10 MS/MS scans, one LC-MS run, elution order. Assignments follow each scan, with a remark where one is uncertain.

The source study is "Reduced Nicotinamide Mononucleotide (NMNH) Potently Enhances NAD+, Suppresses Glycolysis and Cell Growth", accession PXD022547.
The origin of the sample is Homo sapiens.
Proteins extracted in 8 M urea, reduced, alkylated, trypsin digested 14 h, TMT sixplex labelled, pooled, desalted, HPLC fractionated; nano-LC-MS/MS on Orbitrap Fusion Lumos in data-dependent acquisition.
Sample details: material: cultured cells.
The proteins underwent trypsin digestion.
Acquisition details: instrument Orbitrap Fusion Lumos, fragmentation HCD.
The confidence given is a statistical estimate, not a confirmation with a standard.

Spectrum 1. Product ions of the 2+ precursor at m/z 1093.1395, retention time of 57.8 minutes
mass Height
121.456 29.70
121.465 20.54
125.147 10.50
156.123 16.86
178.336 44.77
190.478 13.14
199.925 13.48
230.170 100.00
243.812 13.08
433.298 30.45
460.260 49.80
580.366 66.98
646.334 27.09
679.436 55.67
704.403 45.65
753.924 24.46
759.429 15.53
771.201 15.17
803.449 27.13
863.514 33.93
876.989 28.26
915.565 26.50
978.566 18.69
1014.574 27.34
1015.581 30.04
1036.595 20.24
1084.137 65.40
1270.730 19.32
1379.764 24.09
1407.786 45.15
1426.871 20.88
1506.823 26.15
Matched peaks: [(230.170, "cleaved tag"), (433.298, "y(2)"), (460.260, "b(2)"), (580.366, "y(3)"), (646.334, "b(3)"), (679.436, "y(4)"), (704.403, "b(8)++"), (753.924, "b(9)++"), (759.429, "b(4)"), (803.449, "b(10)++"), (863.514, "y(11)++"), (876.989, "b(11)++"), (915.565, "y(6)"), (1084.137, "precursor-H2O++"), (1270.730, "b(7)"), (1407.786, "b(8)"), (1426.871, "y(9)"), (1506.823, "b(9)")]
Best hit: (tmt)-TEWLD(-h2o)GK(tmt)HVVFGK(tmt)
Assignment confidence: good, 90%
Mass error: -0.9 ppm
Bond coverage: 8 of 12
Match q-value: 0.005
Taxon: Homo sapiens
Observed mass: 2184.264 Da
Residues the ladder does not order: T1-E2, D5-K7, G12-K13

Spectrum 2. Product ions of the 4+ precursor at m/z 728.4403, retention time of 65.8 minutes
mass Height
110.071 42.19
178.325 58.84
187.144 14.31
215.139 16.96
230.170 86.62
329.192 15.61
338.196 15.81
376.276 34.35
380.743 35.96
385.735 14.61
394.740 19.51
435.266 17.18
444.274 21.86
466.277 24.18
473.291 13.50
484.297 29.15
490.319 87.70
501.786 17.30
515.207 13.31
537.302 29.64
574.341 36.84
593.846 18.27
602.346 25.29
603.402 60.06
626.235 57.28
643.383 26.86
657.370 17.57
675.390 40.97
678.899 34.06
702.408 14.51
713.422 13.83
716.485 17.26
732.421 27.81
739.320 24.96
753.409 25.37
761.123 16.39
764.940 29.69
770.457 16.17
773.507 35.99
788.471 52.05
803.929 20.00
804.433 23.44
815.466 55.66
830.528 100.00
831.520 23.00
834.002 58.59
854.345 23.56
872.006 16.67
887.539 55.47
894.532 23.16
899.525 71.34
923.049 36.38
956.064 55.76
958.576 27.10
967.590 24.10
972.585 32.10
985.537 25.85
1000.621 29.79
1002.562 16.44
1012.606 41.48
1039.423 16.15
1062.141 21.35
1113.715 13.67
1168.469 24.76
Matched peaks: [(110.071, "immonium H"), (187.144, "int(TL-CO)"), (215.139, "int(TL)"), (230.170, "cleaved tag"), (329.192, "b(4)-H2O++"), (338.196, "b(4)++"), (376.276, "y(1)"), (385.735, "b(5)-H2O++"), (394.740, "b(5)++"), (435.266, "b(6)-H2O++"), (444.274, "b(6)++"), (473.291, "y(2)-NH3"), (484.297, "y(7)++"), (490.319, "y(2)"), (574.341, "b(3)"), (603.402, "y(3)"), (657.370, "b(4)-H2O"), (675.390, "b(4)"), (713.422, "b(16)+++"), (716.485, "y(4)"), (732.421, "b(17)+++"), (770.457, "b(5)-H2O"), (773.507, "y(5)"), (788.471, "b(5)"), (830.528, "y(6)"), (834.002, "y(12)++"), (887.539, "b(6)"), (894.532, "b(12)++"), (899.525, "y(13)++"), (923.049, "b(13)++"), (956.064, "y(14)++"), (967.590, "y(7)"), (972.585, "b(14)++"), (1000.621, "b(7)"), (1012.606, "y(15)++"), (1062.141, "y(16)++"), (1113.715, "b(8)")]
Best hit: TDK(tmt)TLVLLMGK(tmt)EGVHGGLINK(tmt)
Assignment confidence: firm, 99%
Mass error: -0.8 ppm
Bond coverage: 16 of 20
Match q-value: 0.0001
Taxon: Homo sapiens
Observed mass: 2909.732 Da
Residues the ladder does not order: T1-K3, G10-E12

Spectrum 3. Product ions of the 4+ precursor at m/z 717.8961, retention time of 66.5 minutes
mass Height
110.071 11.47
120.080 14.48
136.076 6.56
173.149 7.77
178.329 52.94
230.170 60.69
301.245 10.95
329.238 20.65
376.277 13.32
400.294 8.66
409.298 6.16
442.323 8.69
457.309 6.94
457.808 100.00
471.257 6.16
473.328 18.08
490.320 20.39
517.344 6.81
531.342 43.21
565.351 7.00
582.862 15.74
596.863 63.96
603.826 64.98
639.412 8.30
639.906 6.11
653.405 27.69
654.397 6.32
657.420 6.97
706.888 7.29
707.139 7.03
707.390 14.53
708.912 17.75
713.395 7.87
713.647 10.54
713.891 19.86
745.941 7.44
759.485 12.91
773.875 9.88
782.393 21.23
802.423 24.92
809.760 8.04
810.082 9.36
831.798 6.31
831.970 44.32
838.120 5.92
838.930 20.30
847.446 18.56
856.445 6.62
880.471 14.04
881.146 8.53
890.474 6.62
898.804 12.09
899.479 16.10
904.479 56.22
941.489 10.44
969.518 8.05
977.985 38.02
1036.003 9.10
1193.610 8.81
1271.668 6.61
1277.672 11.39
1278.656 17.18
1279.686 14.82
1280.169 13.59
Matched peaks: [(120.080, "immonium F"), (230.170, "cleaved tag"), (301.245, "a(1)"), (329.238, "b(1)"), (376.277, "y(1)"), (400.294, "b(3)++"), (442.323, "b(2)"), (457.808, "b(4)++"), (471.257, "y(8)-NH3++"), (490.320, "y(3)"), (531.342, "b(5)++"), (596.863, "b(6)++"), (603.826, "y(10)++"), (653.405, "b(7)++"), (708.912, "b(8)-NH3++"), (713.395, "precursor-H2O++++"), (713.647, "precursor-NH3++++"), (713.891, "precursor-NH3++++ isotope"), (745.941, "b(9)++"), (773.875, "y(14)-NH3++"), (782.393, "y(14)++"), (802.423, "y(7)"), (809.760, "y(19)+++"), (831.970, "b(11)++"), (838.930, "y(15)++"), (847.446, "y(20)+++"), (977.985, "y(17)++")]
Best hit: (tmt)-VIK(tmt)DFMIQGGDFTRGD(-h2o)GTGGK(tmt)
Assignment confidence: tentative, 50%
Alternatives: (tmt)-VIK(tmt)DFMIQGGDFTRGDGT(-h2o)GGK(tmt), speculative, 30%; none of these, speculative, 20%
The peaks do not settle the modification site.
Taxon: Homo sapiens
Observed mass: 2867.555 Da

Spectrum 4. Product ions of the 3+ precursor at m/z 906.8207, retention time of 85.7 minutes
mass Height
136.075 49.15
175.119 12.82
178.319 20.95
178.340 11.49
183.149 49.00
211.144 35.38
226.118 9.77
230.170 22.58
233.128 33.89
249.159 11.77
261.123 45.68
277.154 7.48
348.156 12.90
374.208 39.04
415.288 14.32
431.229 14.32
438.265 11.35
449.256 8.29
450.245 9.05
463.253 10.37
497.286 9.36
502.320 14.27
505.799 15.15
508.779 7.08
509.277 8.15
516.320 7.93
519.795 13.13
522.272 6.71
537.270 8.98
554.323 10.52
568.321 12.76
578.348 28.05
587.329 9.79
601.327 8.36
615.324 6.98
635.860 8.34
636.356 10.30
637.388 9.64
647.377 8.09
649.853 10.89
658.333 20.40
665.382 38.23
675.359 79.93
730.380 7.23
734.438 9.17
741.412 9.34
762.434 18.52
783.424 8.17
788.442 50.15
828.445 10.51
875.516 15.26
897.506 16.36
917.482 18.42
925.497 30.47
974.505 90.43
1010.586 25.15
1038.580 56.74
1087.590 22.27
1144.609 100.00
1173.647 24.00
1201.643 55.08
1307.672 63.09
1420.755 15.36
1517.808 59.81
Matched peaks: [(136.075, "immonium Y"), (175.119, "y(1)"), (183.149, "int(PL-CO)"), (211.144, "int(PL)"), (226.118, "int(PQ)"), (230.170, "cleaved tag"), (233.128, "int(PY-CO)"), (249.159, "int(YL-CO)"), (261.123, "int(PY)"), (277.154, "int(YL)"), (348.156, "int(SPY)"), (374.208, "int(PYL)"), (415.288, "int(GK(tmt))"), (431.229, "int(PLYG)"), (450.245, "y(4)"), (463.253, "b(6)++"), (502.320, "int(GK(tmt)S)"), (519.795, "b(7)++"), (537.270, "int(PYLY)"), (578.348, "b(3)"), (601.327, "b(8)++"), (637.388, "a(4)"), (647.377, "b(4)-H2O"), (649.853, "b(9)++"), (658.333, "y(6)-NH3"), (665.382, "b(4)"), (675.359, "y(6)"), (734.438, "a(5)"), (762.434, "b(5)"), (788.442, "y(7)"), (897.506, "a(6)"), (917.482, "y(8)"), (925.497, "b(6)"), (974.505, "y(9)"), (1010.586, "a(7)"), (1038.580, "b(7)"), (1087.590, "y(10)"), (1144.609, "y(11)"), (1173.647, "a(8)"), (1201.643, "b(8)"), (1307.672, "y(12)"), (1420.755, "y(13)"), (1517.808, "y(14)")]
Best hit: YGK(tmt)SPYLYPLYGLGELPQGFAR
Assignment confidence: firm, 99%
Mass error: -0.6 ppm
Bond coverage: 16 of 21
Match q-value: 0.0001
Observed mass: 2717.440 Da
Residues the ladder does not order: Y1-K3, P17-Q18, G19-A21

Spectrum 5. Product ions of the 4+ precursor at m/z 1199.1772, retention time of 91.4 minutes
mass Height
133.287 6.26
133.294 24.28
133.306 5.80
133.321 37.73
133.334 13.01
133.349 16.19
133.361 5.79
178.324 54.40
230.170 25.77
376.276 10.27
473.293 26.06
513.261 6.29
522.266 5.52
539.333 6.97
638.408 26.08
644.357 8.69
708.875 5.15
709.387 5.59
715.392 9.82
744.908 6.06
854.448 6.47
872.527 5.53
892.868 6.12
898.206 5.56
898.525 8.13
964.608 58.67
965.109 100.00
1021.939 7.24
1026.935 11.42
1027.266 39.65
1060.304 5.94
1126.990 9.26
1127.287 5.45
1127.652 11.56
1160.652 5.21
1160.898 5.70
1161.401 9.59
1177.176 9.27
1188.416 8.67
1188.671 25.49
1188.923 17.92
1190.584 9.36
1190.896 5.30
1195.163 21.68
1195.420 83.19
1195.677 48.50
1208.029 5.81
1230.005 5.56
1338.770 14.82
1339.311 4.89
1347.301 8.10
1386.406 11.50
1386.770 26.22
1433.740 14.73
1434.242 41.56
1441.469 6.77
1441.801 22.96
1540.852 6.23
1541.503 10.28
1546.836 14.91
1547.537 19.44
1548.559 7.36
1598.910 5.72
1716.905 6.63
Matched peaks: [(230.170, "cleaved tag"), (376.276, "y(1)"), (473.293, "b(2)"), (522.266, "b(9)-H2O++"), (539.333, "y(2)"), (638.408, "y(3)"), (644.357, "b(4)"), (708.875, "b(12)++"), (715.392, "b(5)"), (898.206, "y(19)+++"), (964.608, "y(12)++"), (965.109, "y(12)++ isotope"), (1026.935, "y(22)+++"), (1027.266, "y(22)+++ isotope"), (1433.740, "b(25)++"), (1434.242, "b(25)++ isotope")]
Best hit: (tmt)-KDGNASGTTLLEALDC(cam)ILPPTRPTDK(tmt)PLRLPLQDVYK(tmt)
Assignment confidence: tentative, 50%
Alternatives: K(tmt)DGNASGTTLLEALDC(cam)ILPPTRPTDK(tmt)PLRLPLQDVYK(tmt), speculative, 35%
The peaks do not settle the modification site.
Observed mass: 4792.680 Da

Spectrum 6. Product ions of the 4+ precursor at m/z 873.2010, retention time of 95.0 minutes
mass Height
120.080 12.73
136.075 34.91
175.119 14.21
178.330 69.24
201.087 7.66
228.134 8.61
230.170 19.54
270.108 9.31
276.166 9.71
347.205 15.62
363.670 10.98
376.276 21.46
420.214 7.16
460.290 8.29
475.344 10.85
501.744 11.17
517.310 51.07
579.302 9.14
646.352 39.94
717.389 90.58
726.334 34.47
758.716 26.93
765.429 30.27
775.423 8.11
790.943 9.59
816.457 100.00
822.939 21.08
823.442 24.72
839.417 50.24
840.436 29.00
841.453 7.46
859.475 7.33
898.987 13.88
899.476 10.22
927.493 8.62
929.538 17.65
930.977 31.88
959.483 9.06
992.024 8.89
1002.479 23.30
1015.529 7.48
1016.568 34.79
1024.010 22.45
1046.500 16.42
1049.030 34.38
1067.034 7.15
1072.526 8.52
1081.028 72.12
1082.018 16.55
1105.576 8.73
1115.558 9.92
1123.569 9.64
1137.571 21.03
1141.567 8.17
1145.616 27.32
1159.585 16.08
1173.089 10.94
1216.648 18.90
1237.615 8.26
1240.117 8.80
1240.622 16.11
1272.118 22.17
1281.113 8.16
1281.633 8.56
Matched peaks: [(136.075, "immonium Y"), (175.119, "y(1)"), (201.087, "int(AE)"), (228.134, "int(NI)"), (230.170, "cleaved tag"), (276.166, "y(2)"), (347.205, "y(3)"), (460.290, "y(4)"), (517.310, "y(5)"), (579.302, "b(3)"), (646.352, "y(6)"), (717.389, "y(7)"), (726.334, "b(4)"), (765.429, "b(9)++"), (775.423, "b(5)-CH4SO"), (816.457, "y(8)"), (822.939, "b(10)++"), (823.442, "b(10)++ isotope"), (839.417, "b(5)"), (929.538, "y(9)"), (930.977, "b(12)++"), (959.483, "b(13)++"), (1002.479, "b(6)"), (1016.568, "y(10)"), (1024.010, "b(14)++"), (1072.526, "b(15)-NH3++"), (1081.028, "b(15)++"), (1115.558, "b(7)"), (1137.571, "b(16)++"), (1145.616, "y(11)"), (1173.089, "b(17)++"), (1216.648, "y(12)"), (1237.615, "b(18)++"), (1272.118, "b(19)-H2O++"), (1281.113, "b(19)++")]
Best hit: (tmt)-EYGM(ox)IYLGK(tmt)DTN(deam)GENIAESLVAEGLATR
Assignment confidence: good, 95%
Mass error: -0.0 ppm
Bond coverage: 23 of 27
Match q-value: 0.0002
Taxon: Homo sapiens
Observed mass: 3488.775 Da
Residues the ladder does not order: E1-G3, G8-K9, T11-N12

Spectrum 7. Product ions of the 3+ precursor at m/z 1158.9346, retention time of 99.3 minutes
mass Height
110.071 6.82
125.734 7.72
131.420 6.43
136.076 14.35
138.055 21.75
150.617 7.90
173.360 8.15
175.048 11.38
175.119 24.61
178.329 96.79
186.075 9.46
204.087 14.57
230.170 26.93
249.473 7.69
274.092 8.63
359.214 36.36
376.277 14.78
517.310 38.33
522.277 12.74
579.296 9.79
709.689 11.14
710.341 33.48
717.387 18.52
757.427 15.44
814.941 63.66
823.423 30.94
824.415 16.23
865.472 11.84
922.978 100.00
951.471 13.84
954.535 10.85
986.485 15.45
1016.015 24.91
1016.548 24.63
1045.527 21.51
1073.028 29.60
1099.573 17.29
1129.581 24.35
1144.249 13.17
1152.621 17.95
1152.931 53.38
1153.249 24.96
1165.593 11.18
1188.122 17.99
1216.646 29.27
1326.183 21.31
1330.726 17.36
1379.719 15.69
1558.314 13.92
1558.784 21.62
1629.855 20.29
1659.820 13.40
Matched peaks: [(136.076, "immonium Y"), (175.119, "y(1)"), (230.170, "cleaved tag"), (359.214, "b(1)"), (517.310, "y(5)"), (522.277, "b(2)"), (579.296, "b(3)"), (710.341, "b(4)"), (717.387, "y(7)"), (757.427, "b(9)++"), (814.941, "b(10)++"), (823.423, "b(5)"), (865.472, "b(11)++"), (922.978, "b(12)++"), (951.471, "b(13)++"), (986.485, "b(6)"), (1016.015, "b(14)++"), (1073.028, "b(15)++"), (1099.573, "b(7)"), (1129.581, "b(16)++"), (1152.931, "precursor-NH3+++"), (1188.122, "y(21)++"), (1216.646, "y(12)"), (1326.183, "y(23)++"), (1558.314, "y(27)++"), (1629.855, "y(16)")]
Best hit: (tmt)-EYGMIYLGK(tmt)DTN(deam)GENIAESLVAEGLATR as its M+1 isotope
Assignment confidence: good, 90%
Bond coverage: 18 of 27
Taxon: Homo sapiens
Observed mass: 3473.782 Da (M+1 peak)
Residues the ladder does not order: G8-K9, A17-V21, A22-E23, G24-T27

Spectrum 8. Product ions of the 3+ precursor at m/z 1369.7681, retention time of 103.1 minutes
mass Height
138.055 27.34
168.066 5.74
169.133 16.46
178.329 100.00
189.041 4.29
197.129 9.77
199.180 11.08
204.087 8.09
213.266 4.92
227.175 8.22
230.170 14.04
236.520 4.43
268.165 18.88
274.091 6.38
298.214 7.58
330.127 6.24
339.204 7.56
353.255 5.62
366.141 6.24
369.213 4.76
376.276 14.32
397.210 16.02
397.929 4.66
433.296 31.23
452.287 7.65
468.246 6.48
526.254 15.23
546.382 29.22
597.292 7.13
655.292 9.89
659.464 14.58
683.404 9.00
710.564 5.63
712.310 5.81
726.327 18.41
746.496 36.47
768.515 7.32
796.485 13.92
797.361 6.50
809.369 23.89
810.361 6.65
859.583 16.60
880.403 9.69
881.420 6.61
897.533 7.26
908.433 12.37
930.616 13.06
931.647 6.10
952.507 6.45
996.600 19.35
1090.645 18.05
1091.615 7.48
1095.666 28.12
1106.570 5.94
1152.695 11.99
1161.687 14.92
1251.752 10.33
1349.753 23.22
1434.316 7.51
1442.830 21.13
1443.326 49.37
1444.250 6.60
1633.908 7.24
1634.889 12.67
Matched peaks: [(199.180, "a(2)"), (227.175, "b(2)"), (230.170, "cleaved tag"), (268.165, "int(APV)"), (298.214, "b(3)"), (330.127, "int(AEE)"), (339.204, "int(APVA)"), (369.213, "int(ATVP)"), (376.276, "y(1)"), (397.210, "int(PVAE)"), (433.296, "y(2)"), (526.254, "int(PVAEE)"), (546.382, "y(3)"), (655.292, "int(PVAEEE)"), (659.464, "y(4)"), (683.404, "int(PNNK(tmt))"), (746.496, "y(5)"), (796.485, "int(PNNK(tmt)I)"), (859.583, "y(6)"), (897.533, "int(PNNK(tmt)IT)"), (930.616, "y(7)"), (952.507, "b(9)"), (1090.645, "y(8)"), (1106.570, "b(11)-H2O"), (1161.687, "y(9)"), (1349.753, "y(11)"), (1434.316, "y(24)-NH3++"), (1442.830, "y(24)++"), (1443.326, "y(24)++ isotope"), (1633.908, "y(14)")]
Best hit: LIAPVAEEEATVPNNK(tmt)ITVVGVGQVGMAC(cam)AISILGK(tmt)
Assignment confidence: good, 90%
Mass error: -1.6 ppm
Bond coverage: 15 of 35
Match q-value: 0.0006
Taxon: Homo sapiens
Observed mass: 4106.282 Da
Residues the ladder does not order: P4-E9, A10-V12, P13-V22, G23-V25, G26-M27

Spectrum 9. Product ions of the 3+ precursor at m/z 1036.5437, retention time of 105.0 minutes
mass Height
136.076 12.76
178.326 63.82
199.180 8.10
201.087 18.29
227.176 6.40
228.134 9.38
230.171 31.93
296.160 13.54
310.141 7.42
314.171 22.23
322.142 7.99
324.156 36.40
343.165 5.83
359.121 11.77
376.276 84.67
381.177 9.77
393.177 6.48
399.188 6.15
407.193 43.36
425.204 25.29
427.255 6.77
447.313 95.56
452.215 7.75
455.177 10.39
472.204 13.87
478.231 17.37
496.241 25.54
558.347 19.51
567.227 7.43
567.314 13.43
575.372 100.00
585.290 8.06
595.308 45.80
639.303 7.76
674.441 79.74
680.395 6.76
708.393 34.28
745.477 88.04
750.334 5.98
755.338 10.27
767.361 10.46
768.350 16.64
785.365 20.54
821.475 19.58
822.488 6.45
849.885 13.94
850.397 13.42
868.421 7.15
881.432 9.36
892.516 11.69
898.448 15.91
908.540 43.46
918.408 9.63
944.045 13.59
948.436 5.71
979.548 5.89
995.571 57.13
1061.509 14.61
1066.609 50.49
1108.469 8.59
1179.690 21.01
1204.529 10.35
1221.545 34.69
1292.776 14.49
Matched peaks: [(136.076, "immonium Y"), (199.180, "int(IL-CO)"), (201.087, "b(2)"), (227.176, "int(IL)"), (228.134, "int(LN)"), (230.171, "cleaved tag"), (296.160, "b(3)-H2O"), (314.171, "b(3)"), (322.142, "int(ASY)"), (324.156, "int(PPE)"), (359.121, "int(NDE)"), (376.276, "y(1)"), (393.177, "int(ASYA)"), (399.188, "int(PETA)"), (425.204, "int(PPET)"), (427.255, "b(4)"), (447.313, "y(2)"), (472.204, "int(LNDE)"), (496.241, "int(PPETA)"), (558.347, "y(3)-NH3"), (575.372, "y(3)"), (595.308, "int(PPETAV)"), (639.303, "b(6)-NH3"), (674.441, "y(4)"), (745.477, "y(5)"), (767.361, "b(7)-H2O"), (785.365, "b(7)"), (881.432, "b(8)-NH3"), (898.448, "b(8)"), (908.540, "y(6)"), (944.045, "y(16)++"), (995.571, "y(7)"), (1061.509, "b(9)"), (1066.609, "y(8)"), (1179.690, "y(9)"), (1204.529, "b(10)-NH3"), (1221.545, "b(10)"), (1292.776, "y(10)")]
Best hit: EAILNDEIYC(cam)PPETAVLLASYAVQAK(tmt)
Assignment confidence: firm, 99%
Mass error: -0.2 ppm
Bond coverage: 17 of 25
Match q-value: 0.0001
Taxon: Homo sapiens
Observed mass: 3106.609 Da
Residues the ladder does not order: E1-A2, N5-E7, P11-V16

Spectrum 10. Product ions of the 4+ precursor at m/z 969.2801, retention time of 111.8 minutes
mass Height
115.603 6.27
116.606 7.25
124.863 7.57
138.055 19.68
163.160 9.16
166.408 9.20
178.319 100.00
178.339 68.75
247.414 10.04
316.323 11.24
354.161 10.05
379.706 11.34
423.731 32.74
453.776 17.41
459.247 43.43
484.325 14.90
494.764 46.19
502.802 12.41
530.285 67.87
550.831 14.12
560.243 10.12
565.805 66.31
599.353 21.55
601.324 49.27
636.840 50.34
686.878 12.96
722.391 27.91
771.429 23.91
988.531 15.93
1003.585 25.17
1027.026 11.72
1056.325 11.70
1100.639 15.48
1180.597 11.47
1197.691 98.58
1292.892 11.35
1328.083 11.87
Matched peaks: [(453.776, "y(8)++"), (484.325, "y(4)"), (550.831, "y(10)++"), (599.353, "y(11)++"), (988.531, "b(10)"), (1003.585, "y(9)"), (1100.639, "y(10)"), (1197.691, "y(11)")]
Best hit: (tmt)-GSSGASVAAAAAAAVAVVESM(ox)VTATEVAPPPPPVEVPIR as its M+2 isotope
Assignment confidence: tentative, 60%
Alternatives: none of these, tentative, 40%
Observed mass: 3873.091 Da (M+2 peak)